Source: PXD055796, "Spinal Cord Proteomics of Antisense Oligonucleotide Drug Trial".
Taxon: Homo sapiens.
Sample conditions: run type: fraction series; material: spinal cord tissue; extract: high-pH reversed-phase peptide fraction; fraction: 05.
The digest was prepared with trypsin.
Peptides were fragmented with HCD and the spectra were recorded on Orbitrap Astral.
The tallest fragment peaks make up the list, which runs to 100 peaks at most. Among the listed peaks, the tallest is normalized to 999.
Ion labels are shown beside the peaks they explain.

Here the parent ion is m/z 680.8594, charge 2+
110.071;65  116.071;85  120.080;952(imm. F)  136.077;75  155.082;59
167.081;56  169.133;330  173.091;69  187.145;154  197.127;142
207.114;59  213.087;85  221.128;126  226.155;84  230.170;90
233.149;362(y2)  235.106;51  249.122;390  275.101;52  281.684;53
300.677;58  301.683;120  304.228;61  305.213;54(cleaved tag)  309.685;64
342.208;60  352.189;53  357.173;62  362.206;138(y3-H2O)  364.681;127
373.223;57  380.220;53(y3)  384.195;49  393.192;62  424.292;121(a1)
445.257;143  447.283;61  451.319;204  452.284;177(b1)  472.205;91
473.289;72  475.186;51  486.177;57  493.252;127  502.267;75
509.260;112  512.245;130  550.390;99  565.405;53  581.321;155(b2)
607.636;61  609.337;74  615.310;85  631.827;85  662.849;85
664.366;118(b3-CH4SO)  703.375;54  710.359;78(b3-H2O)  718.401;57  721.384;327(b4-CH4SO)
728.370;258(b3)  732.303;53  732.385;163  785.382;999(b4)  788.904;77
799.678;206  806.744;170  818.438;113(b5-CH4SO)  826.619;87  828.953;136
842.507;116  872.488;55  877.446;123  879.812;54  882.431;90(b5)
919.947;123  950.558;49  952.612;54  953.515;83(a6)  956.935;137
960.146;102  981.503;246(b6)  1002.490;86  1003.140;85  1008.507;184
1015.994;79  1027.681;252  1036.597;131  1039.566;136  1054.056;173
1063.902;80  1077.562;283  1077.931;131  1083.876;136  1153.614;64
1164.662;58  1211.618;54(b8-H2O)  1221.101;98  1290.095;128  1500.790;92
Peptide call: [TMTpro]-FEM[Oxidation]GPVFTL
Confidence in the match: 99%
Runners-up: -
Calculated monoisotopic mass: 1359.7069 Da; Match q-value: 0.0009; Residues the ladder does not order: T8-L9